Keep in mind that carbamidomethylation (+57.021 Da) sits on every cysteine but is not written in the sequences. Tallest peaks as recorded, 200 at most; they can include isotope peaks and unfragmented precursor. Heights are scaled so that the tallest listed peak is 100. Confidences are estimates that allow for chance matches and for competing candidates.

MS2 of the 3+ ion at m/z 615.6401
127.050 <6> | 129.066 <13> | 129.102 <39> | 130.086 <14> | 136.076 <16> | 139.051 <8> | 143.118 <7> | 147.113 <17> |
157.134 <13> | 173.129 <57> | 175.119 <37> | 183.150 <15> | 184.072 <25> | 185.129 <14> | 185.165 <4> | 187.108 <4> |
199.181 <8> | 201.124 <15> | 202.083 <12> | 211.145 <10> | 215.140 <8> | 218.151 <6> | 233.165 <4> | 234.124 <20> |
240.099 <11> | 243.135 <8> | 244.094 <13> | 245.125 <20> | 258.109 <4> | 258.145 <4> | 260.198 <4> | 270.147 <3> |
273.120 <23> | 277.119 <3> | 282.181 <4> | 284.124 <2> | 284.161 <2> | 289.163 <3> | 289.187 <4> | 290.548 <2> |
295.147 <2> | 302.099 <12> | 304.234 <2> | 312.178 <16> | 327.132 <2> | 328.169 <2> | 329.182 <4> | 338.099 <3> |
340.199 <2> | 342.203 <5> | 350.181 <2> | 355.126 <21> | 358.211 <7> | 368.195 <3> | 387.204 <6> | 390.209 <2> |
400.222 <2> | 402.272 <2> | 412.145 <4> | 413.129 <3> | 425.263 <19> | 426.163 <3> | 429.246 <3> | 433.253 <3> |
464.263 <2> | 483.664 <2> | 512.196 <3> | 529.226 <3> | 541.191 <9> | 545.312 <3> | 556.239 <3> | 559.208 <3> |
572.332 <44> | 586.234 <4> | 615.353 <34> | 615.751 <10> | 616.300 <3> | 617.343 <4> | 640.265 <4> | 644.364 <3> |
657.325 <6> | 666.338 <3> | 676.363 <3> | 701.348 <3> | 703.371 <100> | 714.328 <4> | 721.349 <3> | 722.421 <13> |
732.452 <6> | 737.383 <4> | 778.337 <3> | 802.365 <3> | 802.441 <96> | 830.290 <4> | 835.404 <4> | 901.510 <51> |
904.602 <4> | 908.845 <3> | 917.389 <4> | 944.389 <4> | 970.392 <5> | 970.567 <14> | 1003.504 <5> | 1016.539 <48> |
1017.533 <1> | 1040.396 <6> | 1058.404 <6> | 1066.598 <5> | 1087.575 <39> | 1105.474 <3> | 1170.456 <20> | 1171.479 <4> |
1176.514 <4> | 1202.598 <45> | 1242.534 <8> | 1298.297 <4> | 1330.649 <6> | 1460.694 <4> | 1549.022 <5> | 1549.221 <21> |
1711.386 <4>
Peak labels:
| m/z | ion |
|---|---|
| 175.119 | y1 |
| 312.178 | y2 |
| 425.263 | y3 |
| 572.332 | y4 |
| 703.371 | y5 |
| 802.441 | y6 |
| 901.510 | y7 |
| 1016.539 | y8 |
| 1087.575 | y9 |
| 1202.598 | y10 |
| 1330.649 | y11 |
| 202.083 | b3 |
| 273.120 | b4 |
| 944.389 | b10 |
| 657.325 | y11-17(2+) |
| 721.349 | y12-18(2+) |
| 127.050 | b2-18 |
| 184.072 | b3-18 |
| 368.195 | b5-18 |
| 245.125 | a4 |
| 129.066 | internal GA |
| 157.134 | internal AI-28 |
| 185.129 | internal AI |
| 215.140 | internal IE-28 |
| 240.099 | internal EQ-18 |
| 243.135 | internal IE |
| 244.094 | internal QD |
| 258.109 | internal EQ |
| 302.099 | internal DAD |
| 329.182 | internal SGAI |
| 1017.533 | y8 13C |
Leading candidate: GSGAIEQDADVVMFLHR
Assignment confidence: 99%
Formula: C79H125N23O26S | Mass error: +5.3 ppm | Backbone bonds with an ion: 13 of 16 | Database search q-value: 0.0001 | Precursor neutral mass: 1843.898 Da

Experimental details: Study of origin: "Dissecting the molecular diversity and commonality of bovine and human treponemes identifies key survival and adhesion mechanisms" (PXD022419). Sample details: organism: Treponema phagedenis; material: cell pellet. Proteolytic enzyme: trypsin. Spectra from Q Exactive.